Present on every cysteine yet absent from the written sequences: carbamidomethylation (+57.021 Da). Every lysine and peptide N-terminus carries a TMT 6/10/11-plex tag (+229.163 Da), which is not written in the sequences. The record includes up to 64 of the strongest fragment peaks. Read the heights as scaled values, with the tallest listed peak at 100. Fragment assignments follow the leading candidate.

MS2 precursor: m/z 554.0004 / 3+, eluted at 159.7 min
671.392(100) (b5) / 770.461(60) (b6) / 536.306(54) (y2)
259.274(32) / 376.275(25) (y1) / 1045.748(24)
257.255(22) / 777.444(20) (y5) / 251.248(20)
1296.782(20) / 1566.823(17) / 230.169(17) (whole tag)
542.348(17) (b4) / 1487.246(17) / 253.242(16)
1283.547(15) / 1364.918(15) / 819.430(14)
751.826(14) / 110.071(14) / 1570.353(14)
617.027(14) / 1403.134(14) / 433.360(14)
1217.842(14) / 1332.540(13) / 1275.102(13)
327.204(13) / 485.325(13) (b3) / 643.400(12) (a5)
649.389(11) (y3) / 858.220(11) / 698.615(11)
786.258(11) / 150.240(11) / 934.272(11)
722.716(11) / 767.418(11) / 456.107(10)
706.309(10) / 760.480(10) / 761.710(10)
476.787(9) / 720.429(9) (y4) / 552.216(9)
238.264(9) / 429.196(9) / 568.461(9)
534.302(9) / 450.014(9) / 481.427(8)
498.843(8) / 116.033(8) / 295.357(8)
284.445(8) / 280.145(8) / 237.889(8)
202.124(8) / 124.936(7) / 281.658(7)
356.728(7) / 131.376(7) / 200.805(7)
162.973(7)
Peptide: IAAGEVLGALCK 99%
PTMs: only the fixed ones; Elemental formula: C68[13C]8H132N16[15N]2O20S; Monoisotopic mass: 1658.9795 Da; Share of listed intensity explained: 35%; Bonds covered: 9 of 11; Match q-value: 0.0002; Organism: Mytilus galloprovincialis; Neutral mass: 1658.979 Da; Order not shown by the fragments: I1-A3

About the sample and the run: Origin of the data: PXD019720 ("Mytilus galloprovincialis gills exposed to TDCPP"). Sample origin: Mytilus galloprovincialis. Experimental condition: run type: fraction series; material: gills; mixed conditions: control, solvent control (acetone) and TDCPP 10 µg/L at 7 and 28 days; extract: high pH reversed-phase peptide fraction; fraction: fraction 7. Proteins were proteolysed with trypsin. The instrument in this experiment was LTQ Orbitrap Elite.